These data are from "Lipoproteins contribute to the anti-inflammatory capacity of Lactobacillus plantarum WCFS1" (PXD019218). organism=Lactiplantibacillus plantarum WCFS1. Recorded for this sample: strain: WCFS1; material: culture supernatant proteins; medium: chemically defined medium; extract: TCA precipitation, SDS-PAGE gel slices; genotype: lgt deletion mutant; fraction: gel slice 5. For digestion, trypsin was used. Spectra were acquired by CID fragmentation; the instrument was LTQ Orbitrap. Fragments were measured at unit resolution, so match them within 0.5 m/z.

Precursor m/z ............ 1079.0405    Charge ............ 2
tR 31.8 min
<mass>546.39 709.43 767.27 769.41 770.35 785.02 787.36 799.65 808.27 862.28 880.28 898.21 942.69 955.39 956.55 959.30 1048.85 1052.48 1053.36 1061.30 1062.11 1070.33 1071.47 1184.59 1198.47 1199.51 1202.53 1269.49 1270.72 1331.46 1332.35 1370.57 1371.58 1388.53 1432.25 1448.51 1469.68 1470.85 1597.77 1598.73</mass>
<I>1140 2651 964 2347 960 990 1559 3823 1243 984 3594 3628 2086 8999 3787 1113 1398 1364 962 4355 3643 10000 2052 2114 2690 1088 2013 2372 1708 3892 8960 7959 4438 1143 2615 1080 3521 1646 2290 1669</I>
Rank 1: WSNGDKVTAKDFVYGWQR, high, 99%
Theoretical neutral mass: 2156.0439 Da
Precursor error: +10.4 ppm
Cleavages seen: 10 of 17
Source protein: Oligopeptide ABC transporter, substrate binding protein (oppA, F9UN51)
Organism: Lactiplantibacillus plantarum
Observed mass: 2156.066 Da
Residues whose order the peaks leave open: W1-S2, N3-D5, K10-D11, G15-R18
Fragment matches: y7 (955.39), y11 (1370.57), y11+i (1371.58), y13²⁺ (799.65), y7+i (956.55), y12 (1469.68), y9 (1198.47), y5 (709.43), y10 (1269.49), b7-H2O (769.41), y13 (1597.77), b11-H2O (1184.59), y16²⁺ (942.69), b11 (1202.53), y13+i (1598.73), y12+i (1470.85), b7 (787.36), y8-H2O (1052.48), y6 (808.27), y4 (546.39), b9 (959.30), y9+i (1199.51), b13 (1448.51)